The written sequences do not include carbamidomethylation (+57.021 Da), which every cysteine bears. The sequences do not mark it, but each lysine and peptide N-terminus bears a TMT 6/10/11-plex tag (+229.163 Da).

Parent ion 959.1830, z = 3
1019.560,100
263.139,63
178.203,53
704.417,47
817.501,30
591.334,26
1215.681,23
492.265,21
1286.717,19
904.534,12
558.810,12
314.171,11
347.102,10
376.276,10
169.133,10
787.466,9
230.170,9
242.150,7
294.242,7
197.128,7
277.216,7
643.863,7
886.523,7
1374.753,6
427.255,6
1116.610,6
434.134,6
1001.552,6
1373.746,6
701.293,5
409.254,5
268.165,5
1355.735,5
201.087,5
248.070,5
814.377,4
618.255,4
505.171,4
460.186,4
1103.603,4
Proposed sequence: FDVLLSDPVASCGELIAELLQIPF, 90%
Calculated monoisotopic mass: 2874.5292 Da
Mass error: -0.7 ppm
Explained intensity: 78%
Observed mass: 2874.527 Da
Cleavage: one end was not made by the enzyme
Fragment matches: 263.139 y2, 492.265 b2, 591.334 b3, 704.417 b4, 817.501 b5, 904.534 b6, 1019.560 b7, 1116.610 b8, 1215.681 b9, 1286.717 b10, 1373.746 b11, 886.523 b6-H2O, 1001.552 b7-H2O, 1355.735 b11-H2O, 169.133 int. PV-CO, 197.128 int. PV, 201.087 int. AE, 242.150 int. LQ, 248.070 int. SC, 268.165 int. PVA, 314.171 int. IAE, 347.102 int. CGE, 427.255 int. ELIA, 434.134 int. SCGE, 460.186 int. CGEL, 230.170 tag ion, 1374.753 b11 13C

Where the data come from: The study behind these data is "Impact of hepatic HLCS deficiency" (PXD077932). Organism(s): Mus musculus. Sample details: run type: fraction series; material: liver; genotype: Hlcs floxed; time: 24 h fasted; tmt mix: eGFP-injected control and iCre-injected Hlcs liver knockout; fraction: 11. Proteolytic enzyme: trypsin. Instrument = Orbitrap Fusion Lumos; fragmentation = HCD.